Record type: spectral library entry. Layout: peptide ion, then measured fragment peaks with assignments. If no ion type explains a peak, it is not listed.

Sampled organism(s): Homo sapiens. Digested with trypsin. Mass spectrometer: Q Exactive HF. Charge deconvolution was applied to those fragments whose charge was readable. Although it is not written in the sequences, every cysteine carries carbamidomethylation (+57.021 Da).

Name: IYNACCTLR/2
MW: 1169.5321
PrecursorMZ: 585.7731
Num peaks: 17
136.076 66 imm. Y
158.092 5 y1-NH3
175.119 15 y1
232.075 3 internal AC
249.159 48 a2
277.154 13 b2
278.113 7 internal YN
349.150 2 internal YNA
389.251 3 y3
391.197 5 b3
549.281 11 y4
709.312 24 y5
780.349 33 y6
877.363 10 y7-NH3
894.391 100 y7
1040.428 9 y8-NH3
1057.454 29 y8
ID confidence: secure

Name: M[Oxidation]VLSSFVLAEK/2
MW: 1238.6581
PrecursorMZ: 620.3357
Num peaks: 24
120.081 22 imm. F
129.102 7 y1-H2O
130.086 4 y1-NH3
147.113 8 y1
173.128 3 internal LS-CO
183.113 5 b2-CH4SO
201.123 2 internal LS
219.116 100 a2
235.107 2 internal SF
247.111 39 b2
258.144 4 y2-H2O
276.155 5 y2
296.196 7 b3-CH4SO
342.184 2 b3-H2O
347.192 15 y3
360.194 24 b3
421.208 7 internal SSFV
559.344 8 y5
706.412 8 y6
793.445 13 y7
880.477 47 y8
975.548 3 y9-H2O
993.561 57 y9
1092.629 5 y10
ID confidence: secure